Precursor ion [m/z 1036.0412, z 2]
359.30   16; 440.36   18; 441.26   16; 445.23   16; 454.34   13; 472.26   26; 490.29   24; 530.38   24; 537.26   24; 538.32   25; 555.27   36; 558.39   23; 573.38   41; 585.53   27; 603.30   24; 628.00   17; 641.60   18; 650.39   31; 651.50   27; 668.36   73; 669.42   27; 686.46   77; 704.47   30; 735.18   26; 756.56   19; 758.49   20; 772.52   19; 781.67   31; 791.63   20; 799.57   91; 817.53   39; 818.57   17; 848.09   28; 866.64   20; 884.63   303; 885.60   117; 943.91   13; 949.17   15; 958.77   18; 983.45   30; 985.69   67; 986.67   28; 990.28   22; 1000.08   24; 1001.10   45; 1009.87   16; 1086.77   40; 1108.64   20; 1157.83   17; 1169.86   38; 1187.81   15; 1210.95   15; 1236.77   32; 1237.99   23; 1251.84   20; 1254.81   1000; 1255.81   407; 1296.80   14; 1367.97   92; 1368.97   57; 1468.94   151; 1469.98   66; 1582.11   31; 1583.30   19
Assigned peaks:
- 530.38: y4
- 884.63: y7 +PPC[Carbamidomethyl]
- 1254.81: y11
- 1367.97: y12 +L
- 1468.94: y13 +T
- 735.18: y13^2
- 1582.11: y14 +I
- 848.09: y15^2 +L
- 490.29: b5
- 704.47: b7 +IT
- 817.53: b8 +L
- 1187.81: b12
- 1236.77: y11-H2O
- 359.30: b4-H2O
- 472.26: b5-H2O
- 585.53: b6-H2O
- 686.46: b7-H2O
- 799.57: b8-H2O
- 1169.86: b12-H2O
- 818.57: b8 M+1
- 885.60: y7 M+1
- 1255.81: y11 M+1
- 1368.97: y12 M+1
- 1469.98: y13 M+1
- 1583.30: y14 M+1
Proposed sequence: SSSDLITLPATTPPC[Carbamidomethyl]PTK[Carbamidomethyl]K - 65%; SSSDLITLPATTPPC[Carbamidomethyl]PTKK[Carbamidomethyl] - 5%
Neutral mass: 2070.068 Da

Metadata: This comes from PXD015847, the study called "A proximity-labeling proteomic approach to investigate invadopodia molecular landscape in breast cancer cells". Sampled organism(s): Homo sapiens. Experimental condition: strain: MDA-MB-231; material: cells; extract: avidin pulldown of biotinylated proteins. The enzyme used for digestion was trypsin. The peptides were measured on LTQ Orbitrap Velos. Low-resolution MS/MS; allow 0.5 m/z on fragment masses.